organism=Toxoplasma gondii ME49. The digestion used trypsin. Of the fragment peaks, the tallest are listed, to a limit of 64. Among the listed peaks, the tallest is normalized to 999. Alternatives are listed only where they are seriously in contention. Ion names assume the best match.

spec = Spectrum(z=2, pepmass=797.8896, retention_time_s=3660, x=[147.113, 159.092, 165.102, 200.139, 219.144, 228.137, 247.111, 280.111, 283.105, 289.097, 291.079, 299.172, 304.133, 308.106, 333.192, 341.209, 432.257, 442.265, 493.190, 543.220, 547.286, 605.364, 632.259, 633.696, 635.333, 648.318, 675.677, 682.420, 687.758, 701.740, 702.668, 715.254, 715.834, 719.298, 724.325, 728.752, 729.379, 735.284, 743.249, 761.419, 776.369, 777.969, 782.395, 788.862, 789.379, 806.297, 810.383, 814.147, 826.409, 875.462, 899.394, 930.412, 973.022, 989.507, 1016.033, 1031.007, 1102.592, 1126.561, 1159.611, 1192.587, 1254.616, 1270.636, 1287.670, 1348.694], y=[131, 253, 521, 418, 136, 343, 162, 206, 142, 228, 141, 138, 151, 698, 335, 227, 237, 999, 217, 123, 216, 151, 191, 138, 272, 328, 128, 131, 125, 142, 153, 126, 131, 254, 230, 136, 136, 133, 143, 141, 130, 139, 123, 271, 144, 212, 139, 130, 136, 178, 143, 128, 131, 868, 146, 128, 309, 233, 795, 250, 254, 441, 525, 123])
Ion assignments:
- y1, 147.113
- y2, 333.192
- y3, 432.257
- y4, 547.286
- y6, 761.419
- y7, 875.462
- y8, 989.507
- y9, 1102.592
- y10, 1159.611
- y11, 1287.670
- b2, 308.106
- b4, 493.190
- y11-NH3, 1270.636
- y11-H2O^2, 635.333
- y12-NH3^2, 715.834
- b8-NH3, 930.412
- a2, 280.111
- parent-NH3^2, 789.379
- int(C[Carbamidomethyl]Q), 289.097
- int(QGI), 299.172
- Imm-W, 159.092
Assignment: FC[Carbamidomethyl]QGINNLTDVWK (secure)
Elemental formula: C71H107N19O21S
Calculated mass: 1593.7610 Da
Matched intensity: 43%
Protein's organism: Toxoplasma gondii
Measured neutral mass: 1593.765 Da